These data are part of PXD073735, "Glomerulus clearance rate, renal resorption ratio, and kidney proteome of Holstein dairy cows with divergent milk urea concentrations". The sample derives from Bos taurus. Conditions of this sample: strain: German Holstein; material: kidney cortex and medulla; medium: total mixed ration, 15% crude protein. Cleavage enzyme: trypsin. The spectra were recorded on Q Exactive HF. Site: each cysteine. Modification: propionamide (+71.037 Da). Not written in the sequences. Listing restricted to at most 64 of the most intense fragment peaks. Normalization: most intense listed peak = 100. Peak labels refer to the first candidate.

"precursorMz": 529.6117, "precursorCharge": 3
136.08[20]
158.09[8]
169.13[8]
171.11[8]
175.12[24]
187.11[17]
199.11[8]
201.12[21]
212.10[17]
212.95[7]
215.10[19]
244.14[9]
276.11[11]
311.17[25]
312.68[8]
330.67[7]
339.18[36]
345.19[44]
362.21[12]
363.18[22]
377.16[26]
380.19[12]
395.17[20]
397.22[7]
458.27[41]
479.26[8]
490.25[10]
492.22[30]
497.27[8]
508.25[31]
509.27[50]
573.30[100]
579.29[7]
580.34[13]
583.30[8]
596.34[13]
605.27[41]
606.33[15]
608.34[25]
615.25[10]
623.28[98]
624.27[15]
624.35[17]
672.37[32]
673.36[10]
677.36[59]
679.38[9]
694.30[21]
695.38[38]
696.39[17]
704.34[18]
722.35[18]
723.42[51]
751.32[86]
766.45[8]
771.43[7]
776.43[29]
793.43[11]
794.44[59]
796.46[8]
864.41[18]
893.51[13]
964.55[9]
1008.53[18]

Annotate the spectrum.
y5 623.28
y7 751.32
b7 723.42
y4 492.22
y1 175.12
y3 363.18
y6 694.30
y8 864.41
b6 624.35
b6-H2O 606.33
b9 893.51
b7 2+ 362.21
b10 964.55
b6 2+ 312.68
a2 171.11
b2 199.11
y1-NH3 158.09

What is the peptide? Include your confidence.
PTRPATVLGAMEMGR (prob. 0.99)